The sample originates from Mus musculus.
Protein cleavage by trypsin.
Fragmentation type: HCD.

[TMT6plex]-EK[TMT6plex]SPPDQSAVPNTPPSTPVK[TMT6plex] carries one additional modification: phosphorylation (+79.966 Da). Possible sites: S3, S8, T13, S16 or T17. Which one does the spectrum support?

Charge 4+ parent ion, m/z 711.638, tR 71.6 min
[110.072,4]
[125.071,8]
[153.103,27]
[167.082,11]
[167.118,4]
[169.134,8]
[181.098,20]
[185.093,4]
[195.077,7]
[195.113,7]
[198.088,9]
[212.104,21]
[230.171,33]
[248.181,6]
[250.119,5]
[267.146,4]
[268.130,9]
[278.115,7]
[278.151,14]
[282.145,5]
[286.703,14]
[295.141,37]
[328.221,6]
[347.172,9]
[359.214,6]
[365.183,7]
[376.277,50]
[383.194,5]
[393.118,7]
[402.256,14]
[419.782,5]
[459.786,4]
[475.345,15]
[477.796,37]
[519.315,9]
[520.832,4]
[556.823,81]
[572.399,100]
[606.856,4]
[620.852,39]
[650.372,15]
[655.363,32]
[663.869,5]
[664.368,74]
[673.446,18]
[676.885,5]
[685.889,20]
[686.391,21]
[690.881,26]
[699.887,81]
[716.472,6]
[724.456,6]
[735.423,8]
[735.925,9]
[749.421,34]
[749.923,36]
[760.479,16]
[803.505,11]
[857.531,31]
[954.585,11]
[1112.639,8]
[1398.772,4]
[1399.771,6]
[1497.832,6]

T13, not S16, is consistent with y7++ at 477.796, y5 at 760.479 and y6 at 857.531. The evidence from y7++ at 477.796, y4 at 673.446 and y6 at 857.531 fits T13 and not T17. ion(s): b8++ at 664.368, b9++ at 699.887 and b10++ at 749.421 | fits: T13 | does not fit: S8. The modification resides on T13; written in full, [TMT6plex]-EK[TMT6plex]SPPDQSAVPNT[Phospho]PPSTPVK[TMT6plex].

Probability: 0.99
Peak annotations: {"167.082": "internal SP-H2O", "167.118": "internal PP-CO", "185.093": "internal SP", "195.113": "internal PP", "212.104": "internal PN", "230.171": "cleaved tag", "282.145": "internal SPP", "286.703": "y3++", "328.221": "y4-H2O++", "359.214": "b1", "376.277": "y1", "383.194": "internal PPST", "393.118": "internal PNT[Phospho]", "402.256": "b3++", "475.345": "y2", "477.796": "y7++", "519.315": "y8-H3PO4++", "556.823": "b6++", "572.399": "y3", "620.852": "b7++", "655.363": "b8-H2O++", "664.368": "b8++", "673.446": "y4", "690.881": "b9-H2O++", "699.887": "b9++", "716.472": "b2", "749.421": "b10++", "749.923": "b10++ 13C", "760.479": "y5", "803.505": "b3", "857.531": "y6", "954.585": "y7", "1112.639": "b6", "1398.772": "b9", "1399.771": "b9 13C", "1497.832": "b10"}